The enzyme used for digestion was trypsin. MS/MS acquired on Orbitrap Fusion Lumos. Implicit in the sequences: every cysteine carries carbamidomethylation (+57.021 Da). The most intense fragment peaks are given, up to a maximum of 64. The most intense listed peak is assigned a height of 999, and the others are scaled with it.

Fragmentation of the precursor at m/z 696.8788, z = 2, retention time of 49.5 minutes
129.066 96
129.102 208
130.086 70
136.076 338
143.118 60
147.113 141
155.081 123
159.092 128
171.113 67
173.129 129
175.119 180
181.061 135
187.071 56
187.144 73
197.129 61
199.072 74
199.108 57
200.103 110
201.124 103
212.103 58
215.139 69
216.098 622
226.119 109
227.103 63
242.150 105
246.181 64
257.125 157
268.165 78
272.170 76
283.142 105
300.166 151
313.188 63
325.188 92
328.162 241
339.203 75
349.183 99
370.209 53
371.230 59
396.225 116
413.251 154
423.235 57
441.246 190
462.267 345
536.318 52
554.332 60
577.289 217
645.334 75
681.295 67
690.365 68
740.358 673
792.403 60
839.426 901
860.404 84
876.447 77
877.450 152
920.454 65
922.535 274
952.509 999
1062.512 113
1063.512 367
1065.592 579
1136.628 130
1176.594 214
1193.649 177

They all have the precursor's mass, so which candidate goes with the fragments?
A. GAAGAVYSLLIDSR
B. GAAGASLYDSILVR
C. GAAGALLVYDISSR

Best fit: C
A count of matched b and y ions gives 8 for A, 8 for B and 16 for C.

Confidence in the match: 0.99
Identified fragments:
y1: 175.119
y3: 349.183
y4: 462.267
y5: 577.289
y6: 740.358
y7: 839.426
y8: 952.509
y9: 1065.592
y10: 1136.628
y11: 1193.649
b2: 129.066
b3: 200.103
b4: 257.125
b5: 328.162
b6: 441.246
b7: 554.332
b6-H2O: 423.235
b7-H2O: 536.318
a5: 300.166
a6: 413.251
IS-CO internal: 173.129
IS internal: 201.124
GAL internal: 242.150
AGAL internal: 313.188
imm(Y): 136.076